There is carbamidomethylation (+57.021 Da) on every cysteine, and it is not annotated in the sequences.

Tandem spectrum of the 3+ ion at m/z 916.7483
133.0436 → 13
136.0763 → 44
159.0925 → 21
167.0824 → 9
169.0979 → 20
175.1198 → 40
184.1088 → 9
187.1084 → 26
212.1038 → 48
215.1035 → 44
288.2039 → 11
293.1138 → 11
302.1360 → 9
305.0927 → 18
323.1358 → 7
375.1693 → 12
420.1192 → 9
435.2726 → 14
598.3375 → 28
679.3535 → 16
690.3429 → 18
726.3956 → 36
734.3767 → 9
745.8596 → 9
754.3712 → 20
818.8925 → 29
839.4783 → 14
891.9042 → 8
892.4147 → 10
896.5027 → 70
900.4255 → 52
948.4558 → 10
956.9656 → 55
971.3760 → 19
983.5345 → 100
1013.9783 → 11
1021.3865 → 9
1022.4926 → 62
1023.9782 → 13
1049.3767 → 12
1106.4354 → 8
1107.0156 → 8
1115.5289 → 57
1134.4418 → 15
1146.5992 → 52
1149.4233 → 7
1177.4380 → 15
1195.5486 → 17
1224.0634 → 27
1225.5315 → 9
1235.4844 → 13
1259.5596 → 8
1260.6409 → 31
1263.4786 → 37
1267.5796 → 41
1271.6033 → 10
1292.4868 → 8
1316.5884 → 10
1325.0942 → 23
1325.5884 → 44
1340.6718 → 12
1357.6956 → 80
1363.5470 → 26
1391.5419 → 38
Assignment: VDSGCWMLYEQPNYSGLQYFLR plus a sodium ion in place of a proton (+21.982 Da), site not determined [0.90]
Protein: Gamma-crystallin D (CRYGD, P07320); Taxon: Homo sapiens
Fragment assignments:
133.0436 → 13 (immonium C(cam))
136.0763 → 44 (immonium Y)
159.0925 → 21 (immonium W)
167.0824 → 9 (?)
169.0979 → 20 (?)
175.1198 → 40 (y(1))
184.1088 → 9 (PN-CO internal)
187.1084 → 26 (a(2))
212.1038 → 48 (PN internal)
215.1035 → 44 (b(2))
288.2039 → 11 (y(2))
293.1138 → 11 (?)
302.1360 → 9 (b(3))
305.0927 → 18 (SGC internal)
323.1358 → 7 (?)
375.1693 → 12 (PNY internal)
420.1192 → 9 (DSGC internal)
435.2726 → 14 (y(3))
598.3375 → 28 (y(4))
679.3535 → 16 (y(11)²⁺)
690.3429 → 18 (?)
726.3956 → 36 (y(5))
734.3767 → 9 (y(12)-H2O²⁺)
745.8596 → 9 (?)
754.3712 → 20 (?)
818.8925 → 29 (y(13)²⁺)
839.4783 → 14 (y(6))
891.9042 → 8 (y(14)-NH3²⁺)
892.4147 → 10 (?)
896.5027 → 70 (y(7))
900.4255 → 52 (y(14)²⁺)
948.4558 → 10 (y(15)-NH3²⁺)
956.9656 → 55 (y(15)²⁺)
971.3760 → 19 (?)
983.5345 → 100 (y(8))
1013.9783 → 11 (y(16)-NH3²⁺)
1021.3865 → 9 (?)
1022.4926 → 62 (y(16)²⁺)
1023.9782 → 13 (?)
1049.3767 → 12 (?)
1106.4354 → 8 (?)
1107.0156 → 8 (y(17)-NH3²⁺)
1115.5289 → 57 (y(17)²⁺)
1134.4418 → 15 (?)
1146.5992 → 52 (y(9))
1149.4233 → 7 (?)
1177.4380 → 15 (?)
1195.5486 → 17 (y(18)²⁺)
1224.0634 → 27 (y(19)²⁺)
1225.5315 → 9 (?)
1235.4844 → 13 (a(10))
1259.5596 → 8 (?)
1260.6409 → 31 (y(10))
1263.4786 → 37 (b(10))
1267.5796 → 41 (y(20)²⁺)
1271.6033 → 10 (?)
1292.4868 → 8 (?)
1316.5884 → 10 (?)
1325.0942 → 23 (y(21)²⁺)
1325.5884 → 44 (y(21)²⁺+i)
1340.6718 → 12 (y(11)-NH3)
1357.6956 → 80 (y(11))
1363.5470 → 26 (a(11))
1391.5419 → 38 (b(11))

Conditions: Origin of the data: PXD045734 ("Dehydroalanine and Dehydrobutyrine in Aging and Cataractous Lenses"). Biological source: Homo sapiens. Digestion: trypsin. Spectra were acquired by HCD fragmentation; the instrument was Q Exactive.